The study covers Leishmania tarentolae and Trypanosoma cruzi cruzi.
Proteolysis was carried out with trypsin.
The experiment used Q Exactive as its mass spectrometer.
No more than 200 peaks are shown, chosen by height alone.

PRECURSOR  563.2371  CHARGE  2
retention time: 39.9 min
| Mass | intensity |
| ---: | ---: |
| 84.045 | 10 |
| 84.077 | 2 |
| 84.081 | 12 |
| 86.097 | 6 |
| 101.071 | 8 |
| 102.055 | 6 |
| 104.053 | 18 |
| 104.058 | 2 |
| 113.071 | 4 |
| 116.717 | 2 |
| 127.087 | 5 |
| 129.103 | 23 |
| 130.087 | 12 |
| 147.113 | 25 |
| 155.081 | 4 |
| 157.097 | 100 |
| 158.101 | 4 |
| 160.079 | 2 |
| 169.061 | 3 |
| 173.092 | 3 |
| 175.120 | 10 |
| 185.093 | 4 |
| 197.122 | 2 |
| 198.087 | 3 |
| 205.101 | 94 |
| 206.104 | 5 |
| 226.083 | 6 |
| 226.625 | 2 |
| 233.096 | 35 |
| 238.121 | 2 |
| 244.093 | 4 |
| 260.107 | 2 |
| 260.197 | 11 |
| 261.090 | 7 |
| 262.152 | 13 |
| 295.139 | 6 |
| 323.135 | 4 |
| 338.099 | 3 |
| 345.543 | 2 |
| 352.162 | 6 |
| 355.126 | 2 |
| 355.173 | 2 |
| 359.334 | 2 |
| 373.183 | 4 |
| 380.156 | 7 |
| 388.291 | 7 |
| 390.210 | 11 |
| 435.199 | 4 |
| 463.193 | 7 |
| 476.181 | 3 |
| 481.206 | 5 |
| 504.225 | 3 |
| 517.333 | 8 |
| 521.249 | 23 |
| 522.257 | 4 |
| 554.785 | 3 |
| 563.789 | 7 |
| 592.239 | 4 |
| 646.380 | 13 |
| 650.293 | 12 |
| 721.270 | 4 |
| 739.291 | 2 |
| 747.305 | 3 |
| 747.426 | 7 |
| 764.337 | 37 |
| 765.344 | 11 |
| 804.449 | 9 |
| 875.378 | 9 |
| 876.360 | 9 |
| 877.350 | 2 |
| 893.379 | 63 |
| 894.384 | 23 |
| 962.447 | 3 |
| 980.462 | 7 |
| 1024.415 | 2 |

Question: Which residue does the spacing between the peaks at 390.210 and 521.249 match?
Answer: Between the peaks lies a gap of 131.039, matching methionine (M), for which the residue mass is 131.040.

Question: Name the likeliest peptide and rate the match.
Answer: TMENEMQSR, probability 99%

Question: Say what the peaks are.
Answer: a2 (205.10), y7 (893.38), y6 (764.34), b2 (233.10), y7 isotope (894.38), y4 (521.25), Imm-M (104.05), y2 (262.15), y5 (650.29), y3 (390.21), y6 isotope (765.34), Imm-E-H2O (84.05), y1 (175.12), y7-NH3 (876.36), Imm-Q (101.07), internal ME (261.09), Imm-E (102.06), internal EN-H2O (226.08), a2 isotope (206.10), y3-NH3 (373.18), internal EN (244.09), y4 isotope (522.26), y6-NH3 (747.31), y4-NH3 (504.23), b4 (476.18), y8 (1024.42), internal MQ (260.11)

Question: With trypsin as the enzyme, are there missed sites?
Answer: Count: 0.

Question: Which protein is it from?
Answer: Uncharacterized protein (LtaPh_2409100, A0A640KI98, Leishmania tarentolae), residues 373 to 381.

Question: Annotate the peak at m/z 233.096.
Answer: The peak at m/z 233.096 is b2: the first 2 residues (TM), charge 1+.

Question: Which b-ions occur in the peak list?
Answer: b2 and b4.